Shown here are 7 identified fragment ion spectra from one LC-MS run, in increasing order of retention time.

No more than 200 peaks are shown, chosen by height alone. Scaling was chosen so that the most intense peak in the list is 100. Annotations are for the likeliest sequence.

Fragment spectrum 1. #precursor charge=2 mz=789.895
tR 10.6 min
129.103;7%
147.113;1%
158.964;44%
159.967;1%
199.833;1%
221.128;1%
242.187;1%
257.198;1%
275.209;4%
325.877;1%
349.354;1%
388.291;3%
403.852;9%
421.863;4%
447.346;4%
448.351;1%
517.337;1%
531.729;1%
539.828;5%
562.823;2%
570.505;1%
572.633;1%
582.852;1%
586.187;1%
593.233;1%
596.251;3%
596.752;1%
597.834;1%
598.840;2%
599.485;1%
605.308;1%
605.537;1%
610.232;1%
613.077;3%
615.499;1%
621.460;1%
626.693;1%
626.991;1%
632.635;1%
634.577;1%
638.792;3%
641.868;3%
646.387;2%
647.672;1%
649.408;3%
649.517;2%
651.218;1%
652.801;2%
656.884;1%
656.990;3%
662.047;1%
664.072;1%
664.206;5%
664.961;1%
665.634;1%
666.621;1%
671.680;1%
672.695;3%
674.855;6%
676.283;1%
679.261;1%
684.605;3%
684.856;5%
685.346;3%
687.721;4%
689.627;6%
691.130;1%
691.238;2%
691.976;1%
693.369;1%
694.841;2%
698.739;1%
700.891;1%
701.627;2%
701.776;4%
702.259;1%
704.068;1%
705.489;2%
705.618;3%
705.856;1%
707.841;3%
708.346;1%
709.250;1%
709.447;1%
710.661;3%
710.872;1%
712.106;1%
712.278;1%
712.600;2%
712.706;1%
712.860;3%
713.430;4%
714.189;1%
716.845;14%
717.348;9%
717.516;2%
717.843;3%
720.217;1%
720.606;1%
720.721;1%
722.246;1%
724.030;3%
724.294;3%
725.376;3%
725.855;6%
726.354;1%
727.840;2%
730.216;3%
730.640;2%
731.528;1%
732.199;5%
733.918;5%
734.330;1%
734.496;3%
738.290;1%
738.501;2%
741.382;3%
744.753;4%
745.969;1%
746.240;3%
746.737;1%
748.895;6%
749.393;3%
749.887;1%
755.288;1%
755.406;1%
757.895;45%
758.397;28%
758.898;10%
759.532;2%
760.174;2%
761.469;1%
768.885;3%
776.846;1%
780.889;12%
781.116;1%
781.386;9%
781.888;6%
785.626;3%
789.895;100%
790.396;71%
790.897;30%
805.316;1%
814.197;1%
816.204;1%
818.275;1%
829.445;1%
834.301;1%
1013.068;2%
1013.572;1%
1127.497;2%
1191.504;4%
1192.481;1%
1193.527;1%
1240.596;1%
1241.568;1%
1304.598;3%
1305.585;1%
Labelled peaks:
y1	147.113
y2	275.209
y3	388.291
y4	517.337
y5	646.387
y11++	725.376
b5	676.283
b6	805.316
b8++	531.729
b9	1191.504
b9++	596.251
b10	1304.598
b10++	652.801
b11++	716.845
y1-H2O	129.103
y2-H2O	257.198
b9-CH4SO	1127.497
b10-CH4SO	1240.596
b11-H2O++	707.841
p-CH4SO++	757.895
p-H2O++	780.889
p++	789.895
b9++ isotope	596.752
b11-H2O++ isotope	708.346
b11++ isotope	717.348
b11++ 2nd isotope	717.843
p-CH4SO++ isotope	758.397
p-CH4SO++ 2nd isotope	758.898
p-H2O++ isotope	781.386
p-H2O++ 2nd isotope	781.888
p++ isotope	790.396
p++ 2nd isotope	790.897
Assignment: ERM[Oxidation]NEEKEELKK
Confidence: 95%
Modifications: oxidation on M3; Matched intensity: 56%

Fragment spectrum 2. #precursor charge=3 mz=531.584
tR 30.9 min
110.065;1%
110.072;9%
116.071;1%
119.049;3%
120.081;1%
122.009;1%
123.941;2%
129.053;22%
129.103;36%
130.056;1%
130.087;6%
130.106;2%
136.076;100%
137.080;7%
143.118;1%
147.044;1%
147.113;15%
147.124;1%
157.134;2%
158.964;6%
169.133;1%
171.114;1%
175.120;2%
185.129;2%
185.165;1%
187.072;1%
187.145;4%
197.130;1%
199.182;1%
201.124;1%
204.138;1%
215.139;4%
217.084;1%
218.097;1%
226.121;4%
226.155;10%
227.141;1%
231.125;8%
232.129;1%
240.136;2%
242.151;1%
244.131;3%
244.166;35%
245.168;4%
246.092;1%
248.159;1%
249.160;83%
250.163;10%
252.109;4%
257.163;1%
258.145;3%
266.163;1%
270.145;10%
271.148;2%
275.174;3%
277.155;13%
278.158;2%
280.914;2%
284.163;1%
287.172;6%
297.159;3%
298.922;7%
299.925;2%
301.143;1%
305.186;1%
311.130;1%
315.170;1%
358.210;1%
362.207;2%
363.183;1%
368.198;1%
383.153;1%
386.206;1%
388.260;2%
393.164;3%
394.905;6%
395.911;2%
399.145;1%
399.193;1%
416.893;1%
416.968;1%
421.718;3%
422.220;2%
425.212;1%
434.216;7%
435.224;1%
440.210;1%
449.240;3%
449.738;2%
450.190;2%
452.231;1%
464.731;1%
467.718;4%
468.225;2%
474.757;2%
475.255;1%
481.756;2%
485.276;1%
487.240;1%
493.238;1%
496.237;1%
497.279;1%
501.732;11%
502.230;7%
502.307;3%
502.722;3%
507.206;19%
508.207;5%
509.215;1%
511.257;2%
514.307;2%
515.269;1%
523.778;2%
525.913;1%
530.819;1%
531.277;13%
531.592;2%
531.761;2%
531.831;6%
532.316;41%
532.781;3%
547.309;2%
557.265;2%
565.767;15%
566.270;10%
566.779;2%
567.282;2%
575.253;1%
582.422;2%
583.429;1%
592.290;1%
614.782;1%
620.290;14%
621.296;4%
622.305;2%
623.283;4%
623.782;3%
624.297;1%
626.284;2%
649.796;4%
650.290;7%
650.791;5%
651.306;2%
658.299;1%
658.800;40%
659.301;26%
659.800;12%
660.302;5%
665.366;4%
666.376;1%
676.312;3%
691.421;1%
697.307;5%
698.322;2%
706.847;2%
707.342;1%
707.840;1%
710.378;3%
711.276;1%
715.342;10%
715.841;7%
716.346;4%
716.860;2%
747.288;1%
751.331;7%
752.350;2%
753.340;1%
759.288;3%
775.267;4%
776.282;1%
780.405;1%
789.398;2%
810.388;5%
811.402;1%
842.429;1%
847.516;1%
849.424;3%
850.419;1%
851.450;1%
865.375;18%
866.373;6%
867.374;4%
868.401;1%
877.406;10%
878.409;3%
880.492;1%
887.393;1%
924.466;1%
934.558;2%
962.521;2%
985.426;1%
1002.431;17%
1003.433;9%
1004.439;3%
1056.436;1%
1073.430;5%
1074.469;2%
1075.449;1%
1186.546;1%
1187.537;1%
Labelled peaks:
y1	147.113
y2	244.166
y3	393.164
y5	507.206
y6	620.290
y7	751.331
y8	865.375
y9	1002.431
y10++	565.767
y11++	623.283
y12++	658.800
y13++	715.342
b2	277.155
y1-H2O	129.103
y1-NH3	130.087
y2-H2O	226.155
y2-NH3	227.141
y4-NH3++	217.084
y12-H2O++	649.796
y12-NH3++	650.290
a2	249.160
p-NH3+++	525.913
internal LG-CO	143.118
internal IA-CO	157.134
internal LG	171.114
internal IA	185.129
internal AD	187.072
internal NM-CO	218.097
internal DK	244.131
internal NM	246.092
internal HN	252.109
internal KH	266.163
internal ADK	315.170
internal HNM	383.153
internal HNML	496.237
immonium H	110.072
immonium Y	136.076
y1-H2O isotope	130.106
immonium Y isotope	137.080
y2 isotope	245.168
a2 isotope	250.163
b2 isotope	278.158
y5 isotope	508.207
y10++ isotope	566.270
y6 isotope	621.296
y6 2nd isotope	622.305
y11++ isotope	623.782
y12-NH3++ isotope	650.791
y12++ isotope	659.301
y12++ 2nd isotope	659.800
y12++ 3rd isotope	660.302
y13++ isotope	715.841
y13++ 2nd isotope	716.346
y8 isotope	866.373
y8 2nd isotope	867.374
y9 isotope	1003.433
y9 2nd isotope	1004.439
Assignment: YIADKHNMLGGC[+45.9877]PK
Confidence: 90%

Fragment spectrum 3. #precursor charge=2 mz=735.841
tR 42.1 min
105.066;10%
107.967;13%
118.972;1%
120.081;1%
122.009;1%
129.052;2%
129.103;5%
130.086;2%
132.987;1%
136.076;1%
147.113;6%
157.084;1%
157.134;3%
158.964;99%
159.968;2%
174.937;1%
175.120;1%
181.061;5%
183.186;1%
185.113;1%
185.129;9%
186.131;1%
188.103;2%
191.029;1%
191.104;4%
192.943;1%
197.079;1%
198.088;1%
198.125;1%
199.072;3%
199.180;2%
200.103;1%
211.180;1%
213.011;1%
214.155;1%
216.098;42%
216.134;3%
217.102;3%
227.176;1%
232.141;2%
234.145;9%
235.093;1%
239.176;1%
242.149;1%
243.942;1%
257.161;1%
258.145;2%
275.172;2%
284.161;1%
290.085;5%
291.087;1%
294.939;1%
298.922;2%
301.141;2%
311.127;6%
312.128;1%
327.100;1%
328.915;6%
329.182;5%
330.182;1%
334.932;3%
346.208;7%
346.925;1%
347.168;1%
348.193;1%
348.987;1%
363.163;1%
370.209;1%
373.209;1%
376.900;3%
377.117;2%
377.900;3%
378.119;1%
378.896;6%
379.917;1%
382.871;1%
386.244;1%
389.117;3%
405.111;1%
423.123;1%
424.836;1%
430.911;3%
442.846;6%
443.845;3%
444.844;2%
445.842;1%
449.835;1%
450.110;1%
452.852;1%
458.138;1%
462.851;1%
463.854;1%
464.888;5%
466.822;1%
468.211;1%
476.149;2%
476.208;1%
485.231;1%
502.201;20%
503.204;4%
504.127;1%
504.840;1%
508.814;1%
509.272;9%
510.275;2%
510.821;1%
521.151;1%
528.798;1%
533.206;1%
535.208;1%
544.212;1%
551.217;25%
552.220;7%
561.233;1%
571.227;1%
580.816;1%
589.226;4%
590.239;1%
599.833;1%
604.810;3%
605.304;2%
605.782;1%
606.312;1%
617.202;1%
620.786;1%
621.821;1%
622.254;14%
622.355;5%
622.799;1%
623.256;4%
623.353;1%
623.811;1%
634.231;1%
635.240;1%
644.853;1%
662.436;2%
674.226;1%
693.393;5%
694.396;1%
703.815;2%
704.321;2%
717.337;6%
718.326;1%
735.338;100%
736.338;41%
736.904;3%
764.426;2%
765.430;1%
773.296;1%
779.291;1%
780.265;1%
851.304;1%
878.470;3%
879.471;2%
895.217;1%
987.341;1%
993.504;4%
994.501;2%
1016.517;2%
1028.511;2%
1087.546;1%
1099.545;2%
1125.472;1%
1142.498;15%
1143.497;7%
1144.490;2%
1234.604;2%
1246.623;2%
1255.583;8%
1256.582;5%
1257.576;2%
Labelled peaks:
y1	147.113
y2	275.172
y3	346.208
y4	509.272
y5	622.355
y6	693.393
y7	764.426
y8	878.470
y9	993.504
y10	1142.498
y11	1255.583
b2	216.098
b3	329.182
b10	1125.472
y1-H2O	129.103
y1-NH3	130.086
y2-H2O	257.161
y2-NH3	258.145
b2-H2O	198.088
b2-NH3	199.072
a2	188.103
internal ALY	348.193
internal YAQ	363.163
internal NAAL	370.209
internal C[+45.9877]DNA	450.110
immonium Y	136.076
b2 isotope	217.102
b3 isotope	330.182
y4 isotope	510.275
y5 isotope	623.353
y6 isotope	694.396
y7 isotope	765.430
y8 isotope	879.471
y9 isotope	994.501
y10 isotope	1143.497
y10 2nd isotope	1144.490
y11 isotope	1256.582
y11 2nd isotope	1257.576
Assignment: SQIC[+45.9877]DNAALYAQK
Confidence: 90%

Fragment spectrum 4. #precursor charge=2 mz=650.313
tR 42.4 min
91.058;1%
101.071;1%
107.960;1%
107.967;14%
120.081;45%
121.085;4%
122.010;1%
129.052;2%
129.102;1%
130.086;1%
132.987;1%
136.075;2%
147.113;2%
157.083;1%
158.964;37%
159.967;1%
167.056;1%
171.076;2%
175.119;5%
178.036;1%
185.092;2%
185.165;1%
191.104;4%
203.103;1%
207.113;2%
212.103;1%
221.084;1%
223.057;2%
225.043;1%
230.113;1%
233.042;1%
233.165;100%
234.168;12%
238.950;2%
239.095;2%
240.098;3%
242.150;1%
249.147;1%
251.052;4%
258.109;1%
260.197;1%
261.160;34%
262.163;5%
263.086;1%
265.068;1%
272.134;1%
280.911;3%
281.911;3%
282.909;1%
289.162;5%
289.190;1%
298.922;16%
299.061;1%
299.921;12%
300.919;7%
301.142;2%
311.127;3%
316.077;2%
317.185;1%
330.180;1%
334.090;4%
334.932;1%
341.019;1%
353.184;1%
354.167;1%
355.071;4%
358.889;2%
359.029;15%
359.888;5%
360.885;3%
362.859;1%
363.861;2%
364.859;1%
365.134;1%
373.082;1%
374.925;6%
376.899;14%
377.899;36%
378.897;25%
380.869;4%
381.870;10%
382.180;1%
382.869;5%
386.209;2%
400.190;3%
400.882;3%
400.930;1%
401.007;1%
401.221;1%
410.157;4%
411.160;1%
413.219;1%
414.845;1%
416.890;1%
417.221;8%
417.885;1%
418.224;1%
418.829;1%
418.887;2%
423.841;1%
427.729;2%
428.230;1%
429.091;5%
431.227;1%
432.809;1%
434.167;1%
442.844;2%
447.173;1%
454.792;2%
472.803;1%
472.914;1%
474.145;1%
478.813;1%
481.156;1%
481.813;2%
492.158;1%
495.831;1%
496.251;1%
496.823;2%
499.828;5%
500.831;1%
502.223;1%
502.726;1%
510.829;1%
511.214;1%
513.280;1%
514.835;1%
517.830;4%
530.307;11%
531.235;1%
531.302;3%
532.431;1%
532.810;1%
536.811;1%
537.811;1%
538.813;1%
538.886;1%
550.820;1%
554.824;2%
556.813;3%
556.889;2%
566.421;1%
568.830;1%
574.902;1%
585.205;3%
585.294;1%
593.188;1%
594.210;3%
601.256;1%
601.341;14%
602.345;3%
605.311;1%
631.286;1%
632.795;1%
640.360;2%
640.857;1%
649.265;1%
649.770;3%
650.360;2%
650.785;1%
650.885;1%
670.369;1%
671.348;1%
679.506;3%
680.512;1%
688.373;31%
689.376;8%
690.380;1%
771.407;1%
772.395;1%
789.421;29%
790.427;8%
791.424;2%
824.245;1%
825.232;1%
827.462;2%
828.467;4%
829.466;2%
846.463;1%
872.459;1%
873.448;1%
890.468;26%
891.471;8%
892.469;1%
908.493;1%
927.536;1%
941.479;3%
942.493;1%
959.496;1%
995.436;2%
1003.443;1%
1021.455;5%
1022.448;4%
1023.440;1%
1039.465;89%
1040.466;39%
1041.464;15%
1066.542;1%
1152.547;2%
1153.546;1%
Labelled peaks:
y1	175.119
y2	289.162
y3	417.221
y4	530.307
y5	601.341
y6	688.373
y7	789.421
y8	890.468
y9	1039.465
y10	1152.547
b2	261.160
b3	410.157
y2-NH3	272.134
y3-NH3	400.190
y4-NH3	513.280
y6-H2O	670.369
y6-NH3	671.348
y7-H2O	771.407
y7-NH3	772.395
y7-H2O++	386.209
y8-H2O	872.459
y8-NH3	873.448
y9-H2O	1021.455
a2	233.165
internal TT-H2O	185.092
internal TT	203.103
internal C[+45.9877]T-CO	223.057
internal C[+45.9877]T-H2O	233.042
internal IQ	242.150
internal C[+45.9877]T	251.052
internal IC[+45.9877]	263.086
immonium Q	101.071
immonium F	120.081
immonium F isotope	121.085
a2 isotope	234.168
b2 isotope	262.163
b3 isotope	411.160
y3 isotope	418.224
y5 isotope	602.345
y6 isotope	689.376
y6 2nd isotope	690.380
y7 isotope	790.427
y7 2nd isotope	791.424
y8 isotope	891.471
y8 2nd isotope	892.469
y9 isotope	1040.466
y9 2nd isotope	1041.464
y10 isotope	1153.546
Assignment: FIC[+45.9877]TTSAIQNR
Confidence: 90%

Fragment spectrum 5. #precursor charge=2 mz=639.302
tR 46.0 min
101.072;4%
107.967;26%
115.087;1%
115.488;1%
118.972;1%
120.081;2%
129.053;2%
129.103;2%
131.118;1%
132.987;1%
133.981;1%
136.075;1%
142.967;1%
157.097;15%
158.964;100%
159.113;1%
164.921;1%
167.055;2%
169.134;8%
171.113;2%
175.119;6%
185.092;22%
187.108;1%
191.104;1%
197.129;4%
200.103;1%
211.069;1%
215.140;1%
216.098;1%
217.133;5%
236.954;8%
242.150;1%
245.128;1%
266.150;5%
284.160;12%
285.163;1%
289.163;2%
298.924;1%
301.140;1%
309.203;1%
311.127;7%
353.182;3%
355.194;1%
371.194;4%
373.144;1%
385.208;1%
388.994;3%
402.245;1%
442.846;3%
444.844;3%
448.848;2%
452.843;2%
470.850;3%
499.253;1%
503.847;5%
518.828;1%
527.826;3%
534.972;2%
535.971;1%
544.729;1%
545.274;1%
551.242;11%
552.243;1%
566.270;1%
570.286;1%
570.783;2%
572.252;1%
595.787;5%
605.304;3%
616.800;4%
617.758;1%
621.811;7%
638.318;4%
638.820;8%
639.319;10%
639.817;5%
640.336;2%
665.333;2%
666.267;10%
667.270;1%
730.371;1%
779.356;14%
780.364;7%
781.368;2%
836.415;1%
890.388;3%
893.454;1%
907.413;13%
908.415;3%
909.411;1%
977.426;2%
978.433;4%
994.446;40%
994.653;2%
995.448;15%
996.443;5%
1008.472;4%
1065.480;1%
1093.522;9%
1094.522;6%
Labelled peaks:
y1	175.119
y2	289.163
y3	402.245
y4	551.242
y5	666.267
y6	779.356
y7	907.413
y8	994.446
y9	1093.522
y10++	595.787
b2	185.092
b3	284.160
b4	371.194
b5	499.253
y7-NH3	890.388
y8-NH3	977.426
b3-H2O	266.150
b4-H2O	353.182
a2	157.097
internal VS-CO	159.113
internal PV-CO	169.134
internal VS	187.108
internal PV	197.129
internal SQ	216.098
internal QL	242.150
immonium Q	101.072
b3 isotope	285.163
y4 isotope	552.243
y5 isotope	667.270
y6 isotope	780.364
y6 2nd isotope	781.368
y7 isotope	908.415
y7 2nd isotope	909.411
y8 isotope	995.448
y8 2nd isotope	996.443
y9 isotope	1094.522
Assignment: SPVSQLDC[+45.9877]LNR
Confidence: 90%

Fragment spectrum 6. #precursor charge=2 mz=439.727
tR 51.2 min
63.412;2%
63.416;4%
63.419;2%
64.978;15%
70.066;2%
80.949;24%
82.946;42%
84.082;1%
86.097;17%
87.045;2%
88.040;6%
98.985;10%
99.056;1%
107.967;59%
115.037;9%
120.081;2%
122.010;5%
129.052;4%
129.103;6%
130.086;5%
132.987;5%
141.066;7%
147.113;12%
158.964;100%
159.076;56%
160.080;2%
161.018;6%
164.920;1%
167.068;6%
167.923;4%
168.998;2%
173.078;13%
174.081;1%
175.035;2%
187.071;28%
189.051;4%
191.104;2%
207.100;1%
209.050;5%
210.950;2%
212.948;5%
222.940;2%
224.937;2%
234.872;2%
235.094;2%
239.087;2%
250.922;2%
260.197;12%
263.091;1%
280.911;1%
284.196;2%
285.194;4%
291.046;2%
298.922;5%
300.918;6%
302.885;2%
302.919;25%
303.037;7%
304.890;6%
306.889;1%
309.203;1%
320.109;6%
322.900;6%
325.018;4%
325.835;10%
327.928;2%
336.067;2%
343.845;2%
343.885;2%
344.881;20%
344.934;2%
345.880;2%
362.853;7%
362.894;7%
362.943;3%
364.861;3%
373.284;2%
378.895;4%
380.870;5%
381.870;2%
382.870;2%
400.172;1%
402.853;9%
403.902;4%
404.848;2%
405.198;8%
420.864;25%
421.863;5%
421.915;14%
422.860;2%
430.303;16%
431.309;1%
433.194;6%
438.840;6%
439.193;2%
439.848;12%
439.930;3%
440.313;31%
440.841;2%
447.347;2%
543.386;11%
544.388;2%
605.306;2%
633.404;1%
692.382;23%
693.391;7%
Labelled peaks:
y1	147.113
y2	260.197
y3	373.284
y4	430.303
y5	543.386
y6	692.382
b2	187.071
b3	336.067
y1-H2O	129.103
y1-NH3	130.086
a1	88.040
a2	159.076
internal LGI	284.196
internal C[+45.9877]LG	320.109
internal C[+45.9877]LGI	433.194
immonium K-NH3	84.082
immonium L/I	86.097
a2 isotope	160.080
y4 isotope	431.309
y5 isotope	544.388
y6 isotope	693.391
Assignment: DAC[+45.9877]LGIIK
Confidence: 90%

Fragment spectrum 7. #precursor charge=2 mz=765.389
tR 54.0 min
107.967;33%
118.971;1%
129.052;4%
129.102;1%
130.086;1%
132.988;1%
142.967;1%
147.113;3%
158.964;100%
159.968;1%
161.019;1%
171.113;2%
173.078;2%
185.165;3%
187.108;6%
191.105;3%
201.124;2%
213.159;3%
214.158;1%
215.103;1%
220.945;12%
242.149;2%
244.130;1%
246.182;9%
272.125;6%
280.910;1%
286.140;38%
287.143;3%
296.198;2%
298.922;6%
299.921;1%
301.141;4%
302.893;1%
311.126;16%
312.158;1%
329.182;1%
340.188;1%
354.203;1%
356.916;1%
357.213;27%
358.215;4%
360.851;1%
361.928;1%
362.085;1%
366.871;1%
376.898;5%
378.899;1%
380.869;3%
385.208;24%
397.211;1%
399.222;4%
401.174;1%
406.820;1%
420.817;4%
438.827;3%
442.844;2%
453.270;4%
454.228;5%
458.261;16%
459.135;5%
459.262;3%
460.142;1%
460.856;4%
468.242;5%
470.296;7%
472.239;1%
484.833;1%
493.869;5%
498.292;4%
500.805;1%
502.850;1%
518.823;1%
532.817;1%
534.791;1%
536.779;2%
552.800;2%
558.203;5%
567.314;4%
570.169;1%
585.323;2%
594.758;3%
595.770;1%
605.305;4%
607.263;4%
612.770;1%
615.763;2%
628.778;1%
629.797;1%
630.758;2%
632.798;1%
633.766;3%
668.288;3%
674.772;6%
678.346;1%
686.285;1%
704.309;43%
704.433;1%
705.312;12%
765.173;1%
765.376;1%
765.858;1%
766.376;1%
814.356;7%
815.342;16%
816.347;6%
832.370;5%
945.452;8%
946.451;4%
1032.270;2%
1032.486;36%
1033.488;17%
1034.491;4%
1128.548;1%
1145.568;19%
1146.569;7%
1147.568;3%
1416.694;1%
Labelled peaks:
y1	147.113
y2	246.182
y4	458.261
y5	607.263
y6	704.309
y7	832.370
y8	945.452
y9	1032.486
y10	1145.568
y13	1416.694
b2	171.113
b3	286.140
b4	385.208
b5	498.292
b6	585.323
y1-H2O	129.102
y1-NH3	130.086
y7-H2O	814.356
y7-NH3	815.342
y10-NH3	1128.548
b6-H2O	567.314
a4	357.213
a5	470.296
internal VI-CO	185.165
internal DV-CO	187.108
internal IS	201.124
internal VI	213.159
internal DV	215.103
internal IQ	242.149
internal GDV	272.125
internal PDV	312.158
internal SIQ	329.182
internal C[+45.9877]PD	362.085
internal PC[+45.9877]PD	459.135
internal PC[+45.9877]PDV	558.203
b3 isotope	287.143
a4 isotope	358.215
y4 isotope	459.262
internal PC[+45.9877]PD isotope	460.142
y6 isotope	705.312
y7-NH3 isotope	816.347
y8 isotope	946.451
y9 isotope	1033.488
y9 2nd isotope	1034.491
y10 isotope	1146.569
y10 2nd isotope	1147.568
Assignment: LGDVISIQPC[+45.9877]PDVK
Confidence: 90%

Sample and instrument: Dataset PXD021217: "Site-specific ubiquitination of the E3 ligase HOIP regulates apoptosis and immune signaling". Taxonomy: Homo sapiens. Proteins were proteolysed with trypsin. Run on Q Exactive, fragmented with HCD.